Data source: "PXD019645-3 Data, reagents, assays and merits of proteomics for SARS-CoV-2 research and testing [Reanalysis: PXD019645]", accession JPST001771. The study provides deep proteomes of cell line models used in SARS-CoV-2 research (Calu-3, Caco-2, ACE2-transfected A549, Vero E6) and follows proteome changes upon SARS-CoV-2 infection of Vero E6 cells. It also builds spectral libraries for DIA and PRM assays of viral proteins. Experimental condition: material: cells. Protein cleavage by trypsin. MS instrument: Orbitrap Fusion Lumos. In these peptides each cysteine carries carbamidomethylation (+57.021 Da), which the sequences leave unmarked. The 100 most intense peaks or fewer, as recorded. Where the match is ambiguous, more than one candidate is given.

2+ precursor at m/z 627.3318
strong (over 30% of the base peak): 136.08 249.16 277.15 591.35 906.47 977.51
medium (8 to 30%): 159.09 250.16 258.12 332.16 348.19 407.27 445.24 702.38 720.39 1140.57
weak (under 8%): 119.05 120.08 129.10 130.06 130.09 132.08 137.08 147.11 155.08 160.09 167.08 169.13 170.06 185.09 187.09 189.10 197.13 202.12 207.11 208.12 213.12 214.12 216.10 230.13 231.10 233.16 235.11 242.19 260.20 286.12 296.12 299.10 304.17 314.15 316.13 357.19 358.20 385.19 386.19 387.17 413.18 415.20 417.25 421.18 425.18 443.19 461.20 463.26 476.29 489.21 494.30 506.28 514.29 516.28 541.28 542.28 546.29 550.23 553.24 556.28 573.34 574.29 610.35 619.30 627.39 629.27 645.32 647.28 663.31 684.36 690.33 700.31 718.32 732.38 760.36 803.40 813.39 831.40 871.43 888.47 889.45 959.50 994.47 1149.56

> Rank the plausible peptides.
LYAWEPSFLK (99%)

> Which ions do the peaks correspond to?
y1 = 147.11; y2 = 260.20; y3 = 407.27; y4 = 494.30; y5 = 591.35; y6 = 720.39; y7 = 906.47; y8 = 977.51; y9 = 1140.57; b2 = 277.15; b3 = 348.19; b5 = 663.31; b6 = 760.36; b8 = 994.47; y1-H2O = 129.10; y1-NH3 = 130.09; y2-H2O = 242.19; y4-H2O = 476.29; y5-H2O = 573.34; y6-H2O = 702.38; y7-H2O = 888.47; y7-NH3 = 889.45; y8-H2O = 959.50; a2 = 249.16; PS-H2O internal = 167.08; PS internal = 185.09; YA-CO internal = 207.11; AW-CO internal = 230.13; YA internal = 235.11; AW internal = 258.12; PSF-H2O internal = 314.15; WE internal = 316.13; PSF internal = 332.16; AWE internal = 387.17; WEP internal = 413.18; YAW internal = 421.18; PSFL internal = 445.24; YAWE internal = 550.23; imm F = 120.08; imm Y = 136.08; imm W = 159.09; imm Y isotope = 137.08; imm W isotope = 160.09; YA-CO internal isotope = 208.12; a2 isotope = 250.16